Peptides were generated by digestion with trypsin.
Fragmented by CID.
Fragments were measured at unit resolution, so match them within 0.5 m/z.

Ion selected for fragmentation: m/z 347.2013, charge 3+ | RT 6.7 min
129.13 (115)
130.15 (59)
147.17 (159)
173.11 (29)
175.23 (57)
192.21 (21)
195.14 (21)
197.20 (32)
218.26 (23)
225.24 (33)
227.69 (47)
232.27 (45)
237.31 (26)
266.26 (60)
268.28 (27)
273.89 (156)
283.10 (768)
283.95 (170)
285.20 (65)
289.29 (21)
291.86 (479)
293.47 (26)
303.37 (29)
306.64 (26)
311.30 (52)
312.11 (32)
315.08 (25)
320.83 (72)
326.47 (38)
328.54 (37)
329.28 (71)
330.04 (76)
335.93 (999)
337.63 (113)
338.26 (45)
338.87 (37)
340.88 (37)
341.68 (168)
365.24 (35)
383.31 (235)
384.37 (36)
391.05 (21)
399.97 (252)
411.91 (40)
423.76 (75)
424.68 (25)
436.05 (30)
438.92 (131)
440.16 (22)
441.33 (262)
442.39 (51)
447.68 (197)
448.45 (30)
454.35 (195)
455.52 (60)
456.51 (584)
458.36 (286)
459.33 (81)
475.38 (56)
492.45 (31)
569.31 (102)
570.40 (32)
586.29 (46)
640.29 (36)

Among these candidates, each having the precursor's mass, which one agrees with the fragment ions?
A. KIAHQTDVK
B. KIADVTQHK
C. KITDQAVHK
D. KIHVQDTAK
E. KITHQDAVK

Candidate C: KITDQAVHK. b and y ion matches: 6 for A, 8 for B, 14 for C, 7 for D and 4 for E.

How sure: 0.99
Peaks accounted for: {"129.13": "y1-H2O", "147.17": "y1", "225.24": "b2-NH3", "291.86": "y5²⁺", "329.28": "b6²⁺", "383.31": "y3", "384.37": "y3 13C", "399.97": "y7²⁺", "441.33": "b4-NH3", "442.39": "b4-NH3 13C", "454.35": "y4", "455.52": "y4 13C", "456.51": "y8²⁺", "458.36": "b4", "459.33": "b4 13C", "569.31": "b5-NH3", "570.40": "b5-NH3 13C", "586.29": "b5"}